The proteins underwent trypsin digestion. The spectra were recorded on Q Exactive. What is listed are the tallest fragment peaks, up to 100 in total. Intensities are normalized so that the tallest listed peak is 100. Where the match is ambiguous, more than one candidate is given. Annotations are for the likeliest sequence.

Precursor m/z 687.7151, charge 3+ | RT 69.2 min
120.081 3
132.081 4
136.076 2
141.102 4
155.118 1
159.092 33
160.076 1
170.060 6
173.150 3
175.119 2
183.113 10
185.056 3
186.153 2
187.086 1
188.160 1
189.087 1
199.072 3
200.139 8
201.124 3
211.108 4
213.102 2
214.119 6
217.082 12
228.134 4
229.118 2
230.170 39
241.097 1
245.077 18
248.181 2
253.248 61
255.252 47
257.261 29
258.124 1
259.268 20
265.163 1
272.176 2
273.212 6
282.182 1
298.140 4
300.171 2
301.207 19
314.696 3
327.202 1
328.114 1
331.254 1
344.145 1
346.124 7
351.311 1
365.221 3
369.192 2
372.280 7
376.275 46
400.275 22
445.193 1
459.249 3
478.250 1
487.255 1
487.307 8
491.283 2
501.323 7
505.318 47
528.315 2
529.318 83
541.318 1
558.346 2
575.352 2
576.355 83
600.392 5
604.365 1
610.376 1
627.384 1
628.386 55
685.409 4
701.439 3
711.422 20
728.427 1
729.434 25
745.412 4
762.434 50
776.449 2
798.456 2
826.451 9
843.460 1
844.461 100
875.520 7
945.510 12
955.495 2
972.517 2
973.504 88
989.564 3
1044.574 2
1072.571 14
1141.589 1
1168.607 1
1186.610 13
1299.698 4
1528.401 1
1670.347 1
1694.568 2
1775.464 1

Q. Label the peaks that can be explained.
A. 844.461 b6; 973.504 b7; 529.318 b3; 576.355 y3; 628.386 b4; 762.434 y4; 505.318 y2; 376.275 y1; 230.170 cleaved tag; 159.092 imm(W); 729.434 b5; 400.275 b2; 711.422 b5-H2O; 301.207 b1; 245.077 int(DE); 1072.571 b8; 1186.610 b9; 945.510 a7; 217.082 int(TD); 183.113 int(VT-H2O); 826.451 b6-H2O; 487.307 y2-H2O; 200.139 int(NL-CO); 501.323 a3; 372.280 a2; 346.124 int(TDE); 875.520 y5; 214.119 int(VN); 273.212 a1; 600.392 a4; 745.412 y4-NH3; 211.108 int(VE-H2O); 228.134 int(NL); 1299.698 b10; 989.564 y6; 201.124 int(VT); 199.072 int(TD-H2O); 701.439 a5; 229.118 int(VE); 272.176 int(LW-CO); 558.346 y3-H2O; 1044.574 a8; 955.495 b7-H2O; 300.171 int(LW); 258.124 int(WA); 445.193 int(EVTD); 610.376 b4-H2O; 328.114 int(TDE-H2O); 344.145 int(DEV); 327.202 int(VNL); 1168.607 b9-H2O; 189.087 int(TD-CO)

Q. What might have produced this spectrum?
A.
1. (+229.16)-AVEVTDEVNLWAEK(+229.16), very strong

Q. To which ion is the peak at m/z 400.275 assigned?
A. The m/z 400.275 peak is b2, meaning the first 2 residues (AV), charge 1+.

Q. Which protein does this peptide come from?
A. Serpin domain-containing protein (KIW84_051541, A0A9D4WMC9, Pisum sativum), residues 132 to 145.

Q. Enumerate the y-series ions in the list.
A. y1, y2, y3, y4, y5 and y6.

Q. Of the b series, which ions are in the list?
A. b1, b2, b3, b4, b5, b6, b7, b8, b9 and b10.